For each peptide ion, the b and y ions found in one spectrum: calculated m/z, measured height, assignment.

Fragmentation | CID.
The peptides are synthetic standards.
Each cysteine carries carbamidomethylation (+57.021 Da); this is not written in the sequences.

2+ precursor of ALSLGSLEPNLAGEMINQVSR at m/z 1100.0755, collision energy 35
361.219: 2 y3
489.278: 2 y4
552.777: 3 y10++
603.321: 13 y5
642.382: 3 b7
666.340: 1 y12++
714.867: 3 y13++
716.405: 7 y6
771.425: 12 b8
779.388: 2 y14++
847.445: 10 y7
868.477: 2 b9
879.446: 4 y16++
907.957: 8 y17++
964.499: 11 y18++
976.488: 3 y8
982.520: 2 b10
1008.015: 10 y19++
1033.510: 28 y9
1064.557: 1 y20++
1104.547: 2 y10
1166.642: 7 b12
1217.631: 4 y11
1223.663: 1 b13
1331.674: 2 y12
1352.706: 3 b14
1428.726: 100 y13
1483.746: 2 b15
1557.769: 25 y14
1596.830: 4 b16
1670.853: 4 y15
1757.885: 2 y16
1814.906: 3 y17
1938.000: 2 b19

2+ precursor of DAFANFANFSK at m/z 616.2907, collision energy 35
187.071: 3 b2
234.145: 11 y2
334.140: 33 b3
357.184: 4 y6++
381.213: 17 y3
405.177: 24 b4
414.206: 2 y7++
449.725: 2 y8++
495.256: 33 y4
519.220: 14 b5
523.259: 100 y9++
558.777: 5 y10++
566.293: 48 y5
666.288: 19 b6
713.362: 33 y6
737.325: 11 b7
827.405: 67 y7
851.368: 7 b8
898.442: 70 y8
998.437: 13 b9
1045.510: 14 y9
1085.469: 8 b10

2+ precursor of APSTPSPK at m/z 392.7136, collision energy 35
169.097: 19 b2
214.629: 1 y4++
244.166: 2 y2
256.129: 3 b3
308.669: 1 y6++
357.177: 100 b4
428.250: 13 y4
529.298: 5 y5
541.262: 1 b6
616.330: 41 y6
713.383: 3 y7

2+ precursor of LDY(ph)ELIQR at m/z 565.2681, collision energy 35
175.119: 15 y1
229.118: 18 b2
303.178: 81 y2
416.262: 95 y3
451.213: 18 y6++
472.148: 37 b3
508.726: 22 y7++
529.346: 49 y4
601.191: 47 b4
658.388: 37 y5
714.275: 53 b5
827.359: 31 b6
901.418: 100 y6
955.417: 18 b7
1016.445: 41 y7

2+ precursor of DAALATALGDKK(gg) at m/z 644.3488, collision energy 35
187.071: 4 b2
258.108: 21 b3
261.156: 30 y1
371.193: 16 b4
373.214: 1 y6++
389.251: 27 y2
423.738: 5 y7++
442.230: 19 b5
459.256: 2 y8++
504.278: 21 y3
515.798: 11 y9++
543.277: 20 b6
551.317: 17 y10++
561.299: 100 y4
586.835: 28 y11++
614.314: 19 b7
674.383: 55 y5
727.398: 28 b8
745.420: 36 y6
784.420: 8 b9
846.468: 62 y7
899.447: 13 b10
917.505: 64 y8
1027.542: 2 b11
1030.589: 10 y9
1101.626: 1 y10

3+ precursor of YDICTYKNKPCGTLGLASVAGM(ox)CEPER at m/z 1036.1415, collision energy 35
392.182: 6 b3
401.214: 21 y3
472.713: 1 b7++
483.194: 3 y8++
529.734: 4 b8++
530.257: 4 y4
552.212: 5 b4
642.308: 3 b10++
653.260: 8 b5
668.305: 4 y12++
690.288: 17 y5
696.816: 3 y13++
722.323: 3 b11++
753.358: 4 y14++
801.358: 4 b13++
803.882: 8 y15++
816.323: 12 b6
832.393: 8 y16++
837.323: 13 y6
857.900: 8 b14++
886.411: 8 b15++
894.344: 81 y7
912.408: 6 y17++
942.953: 13 b16++
944.418: 62 b7
960.934: 19 y18++
965.382: 100 y8
978.471: 38 b17++
1021.987: 22 b18++
1024.982: 14 y19++
1058.461: 13 b8
1064.450: 31 y9
1071.522: 29 b19++
1082.003: 15 y20++
1107.040: 42 b20++
1135.551: 8 b21++
1146.051: 8 y21++
1151.482: 63 y10
1186.556: 27 b9
1209.068: 5 b22++
1222.519: 49 y11
1227.582: 18 y22++
1278.106: 15 y23++
1283.609: 1 b10
1289.084: 5 b23++
1335.603: 17 y12
1353.605: 29 b24++
1358.121: 4 y24++
1392.625: 32 y13
1443.640: 4 b11
1466.653: 9 b26++
1500.661: 1 b12
1505.709: 5 y14
1601.709: 3 b13
1663.778: 3 y16
1714.793: 3 b14
1920.861: 1 y18

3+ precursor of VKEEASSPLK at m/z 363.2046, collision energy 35
130.602: 5 y2++
147.113: 9 y1
179.110: 11 b3++
222.644: 12 y4++
228.171: 5 b2
243.632: 3 b4++
260.197: 3 y2
266.160: 17 y5++
279.150: 53 b5++
301.679: 2 y6++
322.666: 18 b6++
357.250: 100 y3
414.709: 1 b8++
430.722: 4 y8++
444.282: 41 y4
471.251: 3 b9++
486.256: 26 b4
494.769: 29 y9++
531.314: 46 y5
557.293: 13 b5
602.351: 3 y6
644.325: 5 b6
731.357: 3 b7

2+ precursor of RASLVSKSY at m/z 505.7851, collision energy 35
182.081: 18 y1
228.146: 2 b2
269.113: 38 y2
307.685: 1 b6++
315.178: 1 b3
371.732: 6 b7++
392.216: 6 y7++
397.208: 38 y3
415.248: 60 b8++
428.262: 7 b4
484.240: 17 y4
527.330: 65 b5
583.309: 2 y5
614.362: 50 b6
696.393: 2 y6
742.457: 100 b7
829.489: 2 b8
854.462: 1 y8

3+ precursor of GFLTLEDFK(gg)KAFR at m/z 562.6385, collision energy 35
205.097: 11 b2
261.163: 1 y4++
318.181: 8 b3
322.187: 1 y2
393.224: 2 y3
419.229: 8 b4
455.767: 16 y6++
513.280: 9 y7++
521.319: 1 y4
532.313: 3 b5
577.801: 38 y8++
634.343: 55 y9++
647.346: 1 b10++
684.867: 100 y10++
741.409: 76 y11++
776.383: 2 b7

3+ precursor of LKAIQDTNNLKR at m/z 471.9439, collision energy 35
157.115: 6 b3++
175.119: 13 y1
208.653: 2 y3++
213.657: 2 b4++
242.186: 25 b2
265.674: 8 y4++
277.687: 4 b5++
303.214: 3 y2
313.223: 13 b3
322.696: 11 y5++
335.200: 8 b6++
373.219: 33 y6++
385.724: 23 b7++
416.298: 4 y3
426.307: 17 b4
430.733: 11 y7++
442.745: 20 b8++
494.762: 14 y8++
499.767: 9 b9++
530.341: 54 y4
551.304: 19 y9++
554.366: 16 b5
556.309: 6 b10++
586.823: 100 y10++
620.356: 17 b11++
644.384: 42 y5
650.870: 52 y11++
669.393: 36 b6
745.432: 7 y6
770.441: 8 b7
860.458: 7 y7
884.484: 9 b8
988.517: 2 y8
998.527: 3 b9

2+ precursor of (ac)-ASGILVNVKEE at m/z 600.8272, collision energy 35
201.087: 4 b2
258.108: 9 b3
277.103: 18 y2
309.658: 2 y5++
359.193: 2 y6++
371.193: 32 b4
405.198: 46 y3
415.735: 3 y7++
462.779: 7 b9++
472.277: 11 y8++
484.277: 36 b5
500.787: 12 y9++
504.266: 22 y4
527.301: 41 b10++
544.303: 78 y10++
583.345: 100 b6
618.309: 55 y5
697.388: 9 b7
717.378: 53 y6
796.456: 98 b8
830.462: 37 y7
924.551: 48 b9
943.546: 2 y8
1000.567: 2 y9
1053.594: 27 b10
1087.599: 3 y10

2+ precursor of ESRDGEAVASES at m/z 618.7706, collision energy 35
217.082: 38 b2
235.092: 12 y2
322.124: 20 y3
373.183: 5 b3
393.162: 45 y4
422.693: 6 b8++
458.212: 23 b9++
488.210: 9 b4
492.230: 32 y5
501.728: 20 b10++
510.733: 1 y10++
545.231: 5 b5
554.249: 2 y11++
563.267: 9 y6
566.249: 55 b11++
674.274: 12 b6
745.311: 20 b7
749.331: 2 y8
844.380: 100 b8
864.358: 5 y9
915.417: 57 b9
1002.449: 26 b10
1020.459: 2 y10
1131.491: 2 b11

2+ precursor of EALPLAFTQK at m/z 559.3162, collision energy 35
201.087: 7 b2
314.171: 12 b3
376.219: 15 y3
402.734: 100 y7++
459.276: 19 y8++
523.287: 30 y4
524.308: 10 b5
594.325: 24 y5
595.345: 9 b6
707.409: 5 y6
742.413: 2 b7
804.461: 78 y7
917.545: 5 y8

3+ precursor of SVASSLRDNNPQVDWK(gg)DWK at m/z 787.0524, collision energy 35
258.145: 4 b3
333.192: 36 y2
345.177: 3 b4
408.714: 2 b8++
432.209: 5 b5
438.722: 5 y5++
448.219: 12 y3
496.235: 6 y6++
522.757: 5 b10++
545.293: 8 b6
545.769: 6 y7++
571.283: 9 b11++
609.799: 3 y8++
635.313: 17 b12++
658.325: 100 y9++
684.847: 26 b13++
690.357: 20 y4
701.394: 38 b7
715.347: 16 y10++
742.360: 16 b14++
772.368: 13 y11++
816.421: 7 b8
829.882: 9 y12++
835.400: 5 b15++
876.436: 25 y5
907.932: 13 y13++
930.464: 12 b9
956.469: 17 b16++
964.474: 12 y14++
991.463: 54 y6
1007.990: 10 y15++
1013.982: 76 b17++
1044.507: 75 b10
1051.506: 32 y16++
1087.025: 92 y17++
1090.532: 37 y7
1107.022: 11 b18++
1136.559: 4 y18++
1141.560: 2 b11
1218.590: 3 y8
1269.618: 6 b12
1315.643: 12 y9
1368.687: 5 b13
1483.714: 4 b14
1669.793: 2 b15